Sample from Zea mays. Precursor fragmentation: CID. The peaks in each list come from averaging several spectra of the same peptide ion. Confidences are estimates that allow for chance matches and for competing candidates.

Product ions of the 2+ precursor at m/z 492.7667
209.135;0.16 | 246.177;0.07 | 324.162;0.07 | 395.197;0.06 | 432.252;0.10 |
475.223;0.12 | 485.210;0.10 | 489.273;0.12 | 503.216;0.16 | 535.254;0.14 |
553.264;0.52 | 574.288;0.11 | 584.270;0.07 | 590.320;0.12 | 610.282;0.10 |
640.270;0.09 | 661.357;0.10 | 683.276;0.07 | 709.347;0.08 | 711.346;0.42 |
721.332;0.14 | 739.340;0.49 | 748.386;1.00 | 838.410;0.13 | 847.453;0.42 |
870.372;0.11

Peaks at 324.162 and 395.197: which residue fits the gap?
The peaks are 71.035 apart, matching alanine (A) with residue mass 71.037.

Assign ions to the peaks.
246.177 (y(2)), 432.252 (y(3)), 489.273 (y(4)), 590.320 (y(5)), 661.357 (y(6)), 748.386 (y(7)), 847.453 (y(8)), 324.162 (b(3)), 395.197 (b(4)), 553.264 (b(6)), 739.340 (b(7)), 838.410 (b(8)), 535.254 (b(6)-18), 721.332 (b(7)-18), 209.135 (a(2)), 711.346 (a(7))

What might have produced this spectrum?
HVSATGWVK (almost certain, 99%)

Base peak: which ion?
You are looking at y(7) at m/z 748.386, which corresponds to the last 7 residues (SATGWVK), charge 1+.

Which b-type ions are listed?
b3, b4, b6, b7 and b8.

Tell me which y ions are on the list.
y2, y3, y4, y5, y6, y7 and y8.

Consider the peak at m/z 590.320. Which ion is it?
m/z 590.320 = y(5); the last 5 residues (TGWVK), charge 1+.